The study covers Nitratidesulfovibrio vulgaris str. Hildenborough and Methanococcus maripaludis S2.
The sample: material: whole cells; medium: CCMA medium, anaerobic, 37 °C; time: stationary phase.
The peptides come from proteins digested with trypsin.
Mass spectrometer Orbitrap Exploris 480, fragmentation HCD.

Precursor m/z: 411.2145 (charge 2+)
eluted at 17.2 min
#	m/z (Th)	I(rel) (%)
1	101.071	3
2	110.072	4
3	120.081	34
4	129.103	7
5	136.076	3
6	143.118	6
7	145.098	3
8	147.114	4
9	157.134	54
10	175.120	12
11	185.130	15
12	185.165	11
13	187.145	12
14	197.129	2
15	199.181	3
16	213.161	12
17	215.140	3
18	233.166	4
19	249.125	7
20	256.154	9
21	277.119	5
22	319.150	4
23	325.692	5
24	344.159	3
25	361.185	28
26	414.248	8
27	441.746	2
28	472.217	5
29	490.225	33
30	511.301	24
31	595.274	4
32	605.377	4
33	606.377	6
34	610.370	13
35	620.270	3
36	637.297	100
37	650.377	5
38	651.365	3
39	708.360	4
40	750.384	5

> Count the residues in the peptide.
Residue count: 7.

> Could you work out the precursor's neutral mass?
820.414 Da, from (m/z − 1.00728) × 2.

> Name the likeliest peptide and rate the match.
ALFEGER
Conf.: near certain, 99%

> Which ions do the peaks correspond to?
175.120 [y1]; 361.185 [y3]; 490.225 [y4]; 637.297 [y5]; 319.150 [y5++]; 750.384 [y6]; 185.130 [b2]; 344.159 [y3-NH3]; 472.217 [y4-H2O]; 620.270 [y5-NH3]; 157.134 [a2]; 249.125 [int FE-CO]; 277.119 [int FE]; 120.081 [Imm-F]

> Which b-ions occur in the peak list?
b2.

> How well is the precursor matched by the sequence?
Theoretical m/z 411.2112; mass error +7.9 ppm.

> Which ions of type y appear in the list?
y1, y3, y4, y5 and y6.